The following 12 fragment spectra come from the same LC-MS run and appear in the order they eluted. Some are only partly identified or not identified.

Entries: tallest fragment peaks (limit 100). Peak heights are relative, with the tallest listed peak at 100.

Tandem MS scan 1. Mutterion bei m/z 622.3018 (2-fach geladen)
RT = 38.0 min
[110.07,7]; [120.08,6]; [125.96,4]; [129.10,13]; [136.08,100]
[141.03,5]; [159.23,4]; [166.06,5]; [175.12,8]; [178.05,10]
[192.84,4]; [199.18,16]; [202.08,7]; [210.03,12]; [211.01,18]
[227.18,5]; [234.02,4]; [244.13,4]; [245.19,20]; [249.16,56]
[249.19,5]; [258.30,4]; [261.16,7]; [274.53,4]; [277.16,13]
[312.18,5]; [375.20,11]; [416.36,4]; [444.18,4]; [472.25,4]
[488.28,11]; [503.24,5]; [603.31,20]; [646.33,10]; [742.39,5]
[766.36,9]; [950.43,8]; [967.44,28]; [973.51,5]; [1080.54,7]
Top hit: YLSNYN(deam)LNNK (confident, 99%)
Modifications: deamidation on N6
Formula: C55H82N14O19
Monoisotopic mass: 1242.5881 Da
Marked peaks: y2 (261.16), y3 (375.20), y4 (488.28), y5 (603.31), y8 (967.44), y9 (1080.54), b2 (277.16), y1-H2O (129.10), y2-NH3 (244.13), y8-NH3 (950.43), a2 (249.16), internal SN (202.08), immonium Y (136.08)

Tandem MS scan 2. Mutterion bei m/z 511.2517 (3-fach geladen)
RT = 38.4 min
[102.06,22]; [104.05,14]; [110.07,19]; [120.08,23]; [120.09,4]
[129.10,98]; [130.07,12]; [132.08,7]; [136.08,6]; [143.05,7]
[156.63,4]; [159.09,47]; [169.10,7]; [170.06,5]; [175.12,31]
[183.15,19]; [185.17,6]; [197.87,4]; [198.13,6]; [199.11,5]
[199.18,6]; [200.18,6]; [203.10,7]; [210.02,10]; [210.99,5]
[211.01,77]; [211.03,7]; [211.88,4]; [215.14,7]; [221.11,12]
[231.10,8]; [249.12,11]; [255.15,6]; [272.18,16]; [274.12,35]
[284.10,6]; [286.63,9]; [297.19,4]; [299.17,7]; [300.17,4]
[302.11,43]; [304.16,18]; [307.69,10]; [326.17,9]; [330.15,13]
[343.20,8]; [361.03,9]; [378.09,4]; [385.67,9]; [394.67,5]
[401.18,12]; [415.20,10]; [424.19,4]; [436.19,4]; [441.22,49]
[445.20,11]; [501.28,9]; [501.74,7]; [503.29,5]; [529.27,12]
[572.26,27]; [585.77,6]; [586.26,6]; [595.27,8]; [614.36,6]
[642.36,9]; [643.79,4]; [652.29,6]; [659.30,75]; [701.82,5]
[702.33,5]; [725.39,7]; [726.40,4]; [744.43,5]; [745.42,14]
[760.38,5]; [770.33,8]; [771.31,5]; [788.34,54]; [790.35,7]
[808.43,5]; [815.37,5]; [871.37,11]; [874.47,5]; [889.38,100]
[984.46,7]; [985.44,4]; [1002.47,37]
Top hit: KVDWLTESMHER with an M+1 precursor (confident, 99%)
Modifications: none
Formula: C66H103N19O21S
Monoisotopic mass: 1529.7297 Da
Marked peaks: y1 (175.12), y2 (304.16), y3 (441.22), y3^2 (221.11), y4 (572.26), y4^2 (286.63), y5 (659.30), y5^2 (330.15), y6 (788.34), y6^2 (394.67), y7 (889.38), y7^2 (445.20), y8 (1002.47), y8^2 (501.74), y10^2 (652.29), y11^2 (701.82), b3 (343.20), b4 (529.27), b5 (642.36), y3-NH3 (424.19), y6-H2O (770.33), y6-NH3 (771.31), y6-H2O^2 (385.67), y7-H2O (871.37), y7-H2O^2 (436.19), y8-H2O (984.46), y8-NH3 (985.44), y9-H2O^2 (585.77), y9-NH3^2 (586.26), y10-NH3^2 (643.79), b3-NH3 (326.17), b6-H2O (725.39), a2 (200.18), a4 (501.28), a5 (614.36), internal TE-CO (203.10), internal LT (215.14), internal TE (231.10), internal WL-CO (272.18), internal DW-CO (274.12), internal WL (300.17), internal DW (302.11), internal VDW (401.18), internal DWL (415.20), immonium E (102.06), immonium M (104.05), immonium H (110.07), immonium W (159.09)

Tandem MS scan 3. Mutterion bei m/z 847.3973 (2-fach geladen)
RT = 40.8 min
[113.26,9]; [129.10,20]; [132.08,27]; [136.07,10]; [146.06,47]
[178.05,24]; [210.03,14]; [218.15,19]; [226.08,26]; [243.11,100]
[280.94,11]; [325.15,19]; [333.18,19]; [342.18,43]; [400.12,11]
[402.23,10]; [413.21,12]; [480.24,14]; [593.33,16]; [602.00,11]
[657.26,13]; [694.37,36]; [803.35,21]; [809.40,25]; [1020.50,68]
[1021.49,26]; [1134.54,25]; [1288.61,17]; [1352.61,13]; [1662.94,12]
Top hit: NQVAM(ox)NPNN(deam)TIFDAK (probable, 90%); NQVAM(ox)NPN(deam)NTIFDAK (unlikely, 5%)
The doubt is over which residue is modified.
Modifications: oxidation on M5 and deamidation on N9
Formula: C71H112N20O26S
Monoisotopic mass: 1692.7777 Da
Marked peaks under the best match: y2 (218.15), y3 (333.18), y4 (480.24), y5 (593.33), y6 (694.37), y7 (809.40), y9 (1020.50), y10 (1134.54), y12 (1352.61), b2 (243.11), b3 (342.18), b4 (413.21), y1-H2O (129.10), y12-CH4SO (1288.61), b2-NH3 (226.08), b3-NH3 (325.15), b6-NH3 (657.26)

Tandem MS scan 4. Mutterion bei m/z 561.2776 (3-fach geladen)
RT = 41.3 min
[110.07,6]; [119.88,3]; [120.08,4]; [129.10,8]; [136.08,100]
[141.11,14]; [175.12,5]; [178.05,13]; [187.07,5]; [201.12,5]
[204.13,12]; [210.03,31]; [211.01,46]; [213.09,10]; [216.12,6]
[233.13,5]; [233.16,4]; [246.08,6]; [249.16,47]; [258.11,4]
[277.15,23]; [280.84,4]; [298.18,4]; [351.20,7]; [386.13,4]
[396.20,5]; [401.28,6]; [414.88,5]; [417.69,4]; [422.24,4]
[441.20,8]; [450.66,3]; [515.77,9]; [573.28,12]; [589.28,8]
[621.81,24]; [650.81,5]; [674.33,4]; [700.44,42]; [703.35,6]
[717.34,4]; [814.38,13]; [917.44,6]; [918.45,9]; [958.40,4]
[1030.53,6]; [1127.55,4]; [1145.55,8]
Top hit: YLYPN(deam)IDKDHAFGK (confident, 99%)
Modifications: deamidation on N5
Formula: C79H112N18O23
Monoisotopic mass: 1680.8148 Da
Organism: Homo sapiens
Marked peaks: y2 (204.13), y3 (351.20), y4 (422.24), y6 (674.33), y8 (917.44), y9 (1030.53), y9^2 (515.77), y10 (1145.55), y10^2 (573.28), y11^2 (621.81), y11^3 (414.88), y12^2 (703.35), b2 (277.15), y1-H2O (129.10), y10-H2O (1127.55), a2 (249.16), internal PN(deam) (213.09), internal PN(deam)ID (441.20), immonium H (110.07), immonium F (120.08), immonium Y (136.08)

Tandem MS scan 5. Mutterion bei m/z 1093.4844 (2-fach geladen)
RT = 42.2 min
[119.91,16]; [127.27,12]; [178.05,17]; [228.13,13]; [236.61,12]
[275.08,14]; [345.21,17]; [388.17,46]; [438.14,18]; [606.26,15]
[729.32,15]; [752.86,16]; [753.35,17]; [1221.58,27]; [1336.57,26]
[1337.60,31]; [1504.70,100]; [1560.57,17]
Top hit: INC(cam)YMPAN(deam)GETC(cam)TINTPTK (likely, 75%)
Marked peaks: y3 (345.21), y11 (1221.58), y14 (1504.70), y14^2 (752.86), b2 (228.13), b3 (388.17), internal NC(cam) (275.08)

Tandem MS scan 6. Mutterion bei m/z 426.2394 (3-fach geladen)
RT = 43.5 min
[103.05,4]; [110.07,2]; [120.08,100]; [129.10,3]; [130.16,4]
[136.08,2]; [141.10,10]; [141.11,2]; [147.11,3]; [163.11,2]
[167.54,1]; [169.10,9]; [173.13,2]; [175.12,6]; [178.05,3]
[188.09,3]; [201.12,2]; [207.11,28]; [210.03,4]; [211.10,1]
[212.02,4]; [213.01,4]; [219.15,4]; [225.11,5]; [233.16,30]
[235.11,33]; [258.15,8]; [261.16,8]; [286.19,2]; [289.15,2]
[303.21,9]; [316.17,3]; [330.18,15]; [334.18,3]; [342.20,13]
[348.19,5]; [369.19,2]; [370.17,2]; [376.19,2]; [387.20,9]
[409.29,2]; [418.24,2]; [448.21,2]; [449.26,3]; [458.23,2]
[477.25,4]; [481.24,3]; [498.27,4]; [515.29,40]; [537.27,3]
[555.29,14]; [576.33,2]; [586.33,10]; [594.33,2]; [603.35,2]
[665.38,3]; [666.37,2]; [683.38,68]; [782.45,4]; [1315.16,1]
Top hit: FLSFVPAPDRK (confident, 99%)
Modifications: none
Formula: C61H93N15O15
Monoisotopic mass: 1275.6976 Da
Organism: Homo sapiens
Marked peaks: y1 (147.11), y2 (303.21), y3 (418.24), y4 (515.29), y4^2 (258.15), y5 (586.33), y6 (683.38), y6^2 (342.20), y7 (782.45), b2 (261.16), b3 (348.19), b5 (594.33), y1-H2O (129.10), y2-NH3 (286.19), y4-NH3 (498.27), y6-H2O (665.38), b3-H2O (330.18), b4-H2O (477.25), a2 (233.16), internal PA-CO (141.10), internal PA (169.10), internal LS-CO (173.13), internal LS (201.12), internal SF-CO (207.11), internal SF (235.11), internal SFV-H2O (316.17), internal SFV (334.18), internal PDR (369.19), immonium F (120.08)

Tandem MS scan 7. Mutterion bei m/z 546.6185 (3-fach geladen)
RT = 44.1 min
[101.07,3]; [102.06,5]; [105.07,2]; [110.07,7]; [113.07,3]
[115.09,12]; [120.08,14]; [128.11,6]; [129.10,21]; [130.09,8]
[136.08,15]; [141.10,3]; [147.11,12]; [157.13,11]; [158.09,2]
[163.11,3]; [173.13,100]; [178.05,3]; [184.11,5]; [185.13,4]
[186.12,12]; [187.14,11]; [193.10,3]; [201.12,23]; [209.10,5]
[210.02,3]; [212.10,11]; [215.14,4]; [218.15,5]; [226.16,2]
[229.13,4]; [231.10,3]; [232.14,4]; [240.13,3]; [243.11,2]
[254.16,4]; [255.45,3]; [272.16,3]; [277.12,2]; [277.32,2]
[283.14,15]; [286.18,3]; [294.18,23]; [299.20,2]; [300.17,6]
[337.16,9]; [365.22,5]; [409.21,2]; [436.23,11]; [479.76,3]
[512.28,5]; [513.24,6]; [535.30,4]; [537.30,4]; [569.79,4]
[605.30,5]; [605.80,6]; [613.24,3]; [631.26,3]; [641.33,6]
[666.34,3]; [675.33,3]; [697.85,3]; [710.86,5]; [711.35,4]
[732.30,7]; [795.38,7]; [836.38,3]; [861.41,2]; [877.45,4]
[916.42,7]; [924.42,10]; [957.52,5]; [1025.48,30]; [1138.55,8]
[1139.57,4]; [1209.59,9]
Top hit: SIARAITEEEKDFK with an M+1 precursor (probable, 90%)
Modifications: none
Formula: C71H117N19O25
Monoisotopic mass: 1635.8468 Da
Marked peaks: y1 (147.11), y2 (294.18), y3 (409.21), y4 (537.30), y5 (666.34), y6 (795.38), y7 (924.42), y8 (1025.48), y8^2 (513.24), y9 (1138.55), y9^2 (569.79), y10 (1209.59), y10^2 (605.30), b2 (201.12), b3 (272.16), y1-H2O (129.10), y1-NH3 (130.09), a2 (173.13), internal IA-CO (157.13), internal IA (185.13), internal IT-CO (187.14), internal IT (215.14), internal TE (231.10), internal AIT (286.18), immonium E (102.06), immonium F (120.08), y10^2+i (605.80)

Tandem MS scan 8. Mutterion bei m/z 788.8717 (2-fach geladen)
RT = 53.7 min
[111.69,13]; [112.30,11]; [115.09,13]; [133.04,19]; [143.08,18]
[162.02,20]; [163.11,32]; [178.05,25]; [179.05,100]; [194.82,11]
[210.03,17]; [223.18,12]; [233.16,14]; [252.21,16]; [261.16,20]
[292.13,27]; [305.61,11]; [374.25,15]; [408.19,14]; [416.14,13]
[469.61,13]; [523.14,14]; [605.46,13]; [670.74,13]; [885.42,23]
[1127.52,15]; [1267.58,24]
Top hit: AAEFDTLHELGTIC(cam) (probable, 85%)
Modifications: carbamidomethylation on C14
Formula: C68H105N17O24S
Monoisotopic mass: 1575.7239 Da
Marked peaks: y1 (179.05), y2 (292.13), b2 (143.08), b8 (885.42), a2 (115.09), immonium C(cam) (133.04)

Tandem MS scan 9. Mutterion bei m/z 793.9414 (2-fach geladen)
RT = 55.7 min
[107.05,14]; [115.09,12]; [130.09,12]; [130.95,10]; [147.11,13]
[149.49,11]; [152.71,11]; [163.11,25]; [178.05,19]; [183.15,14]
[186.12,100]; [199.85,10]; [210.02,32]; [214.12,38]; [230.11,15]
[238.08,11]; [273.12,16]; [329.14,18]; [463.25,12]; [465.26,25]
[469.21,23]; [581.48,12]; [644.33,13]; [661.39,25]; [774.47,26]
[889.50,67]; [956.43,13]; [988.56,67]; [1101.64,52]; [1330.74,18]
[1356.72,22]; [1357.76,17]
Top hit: N(deam)VDRLVDISSQLVK (likely, 75%); NVDRLVDISSQLVK with an M+1 precursor (unlikely, 10%)
The 1 Da shift has two readings: isotope or deamidation.
Marked peaks under the best match: y1 (147.11), y6 (661.39), y7 (774.47), y8 (889.50), y9 (988.56), y10 (1101.64), y1-NH3 (130.09), b4-NH3 (469.21)

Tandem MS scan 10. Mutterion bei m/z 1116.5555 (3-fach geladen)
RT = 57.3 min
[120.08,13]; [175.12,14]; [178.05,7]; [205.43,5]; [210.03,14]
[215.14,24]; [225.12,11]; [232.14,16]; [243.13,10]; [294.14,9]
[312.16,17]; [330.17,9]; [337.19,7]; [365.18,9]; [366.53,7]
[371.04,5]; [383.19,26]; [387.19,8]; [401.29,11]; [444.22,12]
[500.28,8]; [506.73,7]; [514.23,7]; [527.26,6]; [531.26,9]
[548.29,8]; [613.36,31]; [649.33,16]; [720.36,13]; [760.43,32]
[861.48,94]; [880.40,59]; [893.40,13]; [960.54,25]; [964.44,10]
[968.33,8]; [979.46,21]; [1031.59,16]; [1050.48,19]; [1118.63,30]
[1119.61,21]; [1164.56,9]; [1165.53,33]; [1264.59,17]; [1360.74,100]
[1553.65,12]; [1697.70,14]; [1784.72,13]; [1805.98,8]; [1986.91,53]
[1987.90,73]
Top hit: SQN(deam)GGEPDFHAVEPYTKKELSAVTFPDIIR with an M+1 precursor (likely, 80%); SQ(deam)NGGEPDFHAVEPYTKKELSAVTFPDIIR with an M+1 precursor (unlikely, 5%)
Organism: Homo sapiens
Marked peaks under the best match: y1 (175.12), y3 (401.29), y5 (613.36), y6 (760.43), y7 (861.48), y8 (960.54), y9 (1031.59), y10 (1118.63), y12 (1360.74), b18 (1986.91), internal EL-CO (215.14), internal EL-H2O (225.12), internal EL (243.13), internal ELS-H2O (312.16), internal ELS (330.17), immonium F (120.08), b18+i (1987.90)

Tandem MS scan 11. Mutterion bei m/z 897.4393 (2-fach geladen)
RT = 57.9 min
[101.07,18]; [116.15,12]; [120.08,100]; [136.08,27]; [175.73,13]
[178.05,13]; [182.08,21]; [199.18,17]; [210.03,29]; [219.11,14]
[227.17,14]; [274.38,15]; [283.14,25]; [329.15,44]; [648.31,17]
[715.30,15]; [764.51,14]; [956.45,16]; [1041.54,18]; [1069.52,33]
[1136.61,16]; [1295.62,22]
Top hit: ILQGEYDHLPEVAFY (probable, 90%)
Modifications: none
Formula: C85H120N18O25
Monoisotopic mass: 1792.8672 Da
Marked peaks: y1 (182.08), y2 (329.15), b2 (227.17), b8 (956.45), b9 (1069.52), b11 (1295.62), b11^2 (648.31), a2 (199.18), internal AF (219.11), immonium Q (101.07), immonium F (120.08), immonium Y (136.08)

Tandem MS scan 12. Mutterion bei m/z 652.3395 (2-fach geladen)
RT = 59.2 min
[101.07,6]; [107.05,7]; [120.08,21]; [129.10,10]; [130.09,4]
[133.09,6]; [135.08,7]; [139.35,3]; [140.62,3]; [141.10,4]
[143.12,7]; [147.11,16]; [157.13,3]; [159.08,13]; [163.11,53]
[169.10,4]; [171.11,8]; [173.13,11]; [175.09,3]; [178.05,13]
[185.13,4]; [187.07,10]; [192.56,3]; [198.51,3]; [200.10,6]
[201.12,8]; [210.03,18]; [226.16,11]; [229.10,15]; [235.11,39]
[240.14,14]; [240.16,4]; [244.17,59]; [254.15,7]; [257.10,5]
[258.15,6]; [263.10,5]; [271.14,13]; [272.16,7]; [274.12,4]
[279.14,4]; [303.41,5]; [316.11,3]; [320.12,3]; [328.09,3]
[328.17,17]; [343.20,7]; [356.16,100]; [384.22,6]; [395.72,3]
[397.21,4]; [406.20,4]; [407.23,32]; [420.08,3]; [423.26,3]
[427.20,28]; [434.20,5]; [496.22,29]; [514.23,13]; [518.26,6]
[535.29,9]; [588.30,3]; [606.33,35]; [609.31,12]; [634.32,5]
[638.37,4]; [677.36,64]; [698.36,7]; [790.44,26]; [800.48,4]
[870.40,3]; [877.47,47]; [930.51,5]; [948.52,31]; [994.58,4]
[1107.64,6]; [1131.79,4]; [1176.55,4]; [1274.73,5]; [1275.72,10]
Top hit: C(pyrocam)IVASLAAQYPK (likely, 75%)
Marked peaks: y1 (147.11), y2 (244.17), y3 (407.23), y4 (535.29), y5 (606.33), y6 (677.36), y7 (790.44), y7^2 (395.72), y8 (877.47), y9 (948.52), b2 (257.10), b3 (356.16), b4 (427.20), b5 (514.23), b7 (698.36), y1-H2O (129.10), y1-NH3 (130.09), y2-H2O (226.16), y4-NH3 (518.26), y9-H2O (930.51), b5-H2O (496.22), b6-H2O (609.31), a2 (229.10), a3 (328.17), internal VA-CO (143.12), internal LA-CO (157.13), internal AS (159.08), internal VA (171.11), internal SL-CO (173.13), internal LA (185.13), internal AQ (200.10), internal SL (201.12), internal VAS-H2O (240.14), internal ASL-H2O (254.15), internal VAS (258.15), internal AAQ (271.14), internal ASL (272.16), internal ASLA (343.20), internal LAAQ (384.22), internal AAQY (434.20), immonium Q (101.07)

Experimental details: The digesting enzyme was trypsin. Fragmentation: HCD; instrument: Q Exactive.